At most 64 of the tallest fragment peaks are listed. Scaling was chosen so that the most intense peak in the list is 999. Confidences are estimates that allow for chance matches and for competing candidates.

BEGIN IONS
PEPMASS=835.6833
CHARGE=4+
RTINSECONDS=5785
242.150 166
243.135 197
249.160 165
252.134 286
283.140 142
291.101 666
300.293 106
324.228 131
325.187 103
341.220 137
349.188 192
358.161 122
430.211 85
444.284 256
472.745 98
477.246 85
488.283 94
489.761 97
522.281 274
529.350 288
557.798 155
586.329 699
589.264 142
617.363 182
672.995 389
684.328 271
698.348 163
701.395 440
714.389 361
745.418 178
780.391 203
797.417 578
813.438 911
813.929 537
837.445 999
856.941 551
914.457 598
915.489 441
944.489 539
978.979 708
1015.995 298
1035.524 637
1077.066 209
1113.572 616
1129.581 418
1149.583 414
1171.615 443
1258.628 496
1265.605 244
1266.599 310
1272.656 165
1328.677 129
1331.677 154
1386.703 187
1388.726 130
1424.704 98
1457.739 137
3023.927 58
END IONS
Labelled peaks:
ion	m/z
y4	529.350
y6 +GD	701.395
y10	1129.581
y11 +E	1258.628
y12 +K	1386.703
y13 +A	1457.739
y15^2+ +PA	813.438
y16^2+ +S	856.941
y17^2+ +D	914.457
y18^2+ +E	978.979
y19^2+ +L	1035.524
y21^2+ +GV	1113.572
y25^2+	1328.677
b3 +LAG	242.150
b8	684.328
b9 +I	797.417
b10 +F	944.489
b13 +VAG	1171.615
b9-17	780.391
internal LE	243.135
internal AGVL	341.220
internal LED	358.161
Best match: LAGGNDVGIFVAGVLEDSPAAKEGLEEGDQILR
Certainty: near certain, 99%
Modified residues: none
Elemental formula: C145H235N39O51
Monoisotopic mass: 3338.6994 Da
Explained intensity: 49%
Backbone bonds with an ion: 17 of 32
From protein: Tight junction protein 1 (Tjp1, P39447)
Location: 437-469

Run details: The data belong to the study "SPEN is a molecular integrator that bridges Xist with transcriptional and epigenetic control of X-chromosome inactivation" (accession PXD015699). Species sampled: Mus musculus. The sample: material: nuclear extract; extract: GFP-trap immunoprecipitate. enzyme=trypsin. Spectra were recorded on Q Exactive HF-X using HCD fragmentation.